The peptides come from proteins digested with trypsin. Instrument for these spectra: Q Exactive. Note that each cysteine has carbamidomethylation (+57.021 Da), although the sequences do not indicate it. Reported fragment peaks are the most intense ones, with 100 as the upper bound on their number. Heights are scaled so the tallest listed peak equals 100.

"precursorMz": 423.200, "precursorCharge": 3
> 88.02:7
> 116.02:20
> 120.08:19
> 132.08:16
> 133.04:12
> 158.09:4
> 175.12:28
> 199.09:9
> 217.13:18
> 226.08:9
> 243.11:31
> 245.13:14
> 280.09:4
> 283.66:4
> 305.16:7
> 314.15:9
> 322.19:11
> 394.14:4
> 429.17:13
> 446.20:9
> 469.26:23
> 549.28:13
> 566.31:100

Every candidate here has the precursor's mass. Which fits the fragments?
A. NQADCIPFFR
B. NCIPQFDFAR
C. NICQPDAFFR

Candidate A. The b and y ion matches total 8 for A, 1 for B and 3 for C.

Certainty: high, 99%
Explained peaks: y1 (175.12), y2 (322.19), y3 (469.26), y4 (566.31), y4²⁺ (283.66), b2 (243.11), b3 (314.15), b4 (429.17), y1-NH3 (158.09), y2-NH3 (305.16), y4-NH3 (549.28), b2-NH3 (226.08), internal PF-CO (217.13), internal PF (245.13), Imm-F (120.08), Imm-C(cam) (133.04)